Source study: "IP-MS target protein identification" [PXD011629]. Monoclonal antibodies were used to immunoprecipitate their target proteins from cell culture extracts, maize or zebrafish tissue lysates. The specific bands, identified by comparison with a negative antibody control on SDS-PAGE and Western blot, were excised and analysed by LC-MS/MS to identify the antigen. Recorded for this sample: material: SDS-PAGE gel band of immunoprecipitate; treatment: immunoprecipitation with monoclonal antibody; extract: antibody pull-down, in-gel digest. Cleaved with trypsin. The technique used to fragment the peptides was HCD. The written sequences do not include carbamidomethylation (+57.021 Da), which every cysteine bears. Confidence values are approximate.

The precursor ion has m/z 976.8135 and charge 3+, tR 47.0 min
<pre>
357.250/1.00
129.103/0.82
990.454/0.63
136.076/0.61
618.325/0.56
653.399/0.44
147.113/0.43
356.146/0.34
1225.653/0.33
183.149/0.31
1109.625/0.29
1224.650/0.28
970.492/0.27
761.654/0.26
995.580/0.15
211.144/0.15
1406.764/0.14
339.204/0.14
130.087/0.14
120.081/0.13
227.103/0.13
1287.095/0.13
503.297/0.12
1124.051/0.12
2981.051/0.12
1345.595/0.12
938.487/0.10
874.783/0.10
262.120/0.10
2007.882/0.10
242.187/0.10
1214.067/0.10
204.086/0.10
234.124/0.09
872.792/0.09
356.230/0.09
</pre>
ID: KLNFN(deam)GEGEPEELM(ox)VDNWRPAQPLK (fairly high, 95%)
Mods: deamidation on N5 and oxidation on M14; Molecular formula: C129H198N34O42S; Calculated monoisotopic mass: 2927.4124 Da; Mass error: +2.2 ppm; Matched intensity: 78%; Bond coverage: 12 of 24; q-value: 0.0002; Taxon: Homo sapiens
Annotation: {"imm(F)": 120.081, "y1-H2O": 129.103, "y1-NH3": 130.087, "y1": 147.113, "PL-CO internal": 183.149, "PL internal": 211.144, "EP internal": 227.103, "NF-CO internal": 234.124, "b2": 242.187, "NF internal": 262.120, "b3-NH3": 339.204, "EPE internal": 356.146, "b3": 356.230, "y3": 357.250, "b4": 503.297, "b5": 618.325, "y6": 653.399, "b9": 990.454, "y8": 995.580, "y9": 1109.625, "y10": 1224.650, "y10 M+1": 1225.653, "y22++": 1287.095, "b12": 1345.595, "y12-CH4SO": 1406.764}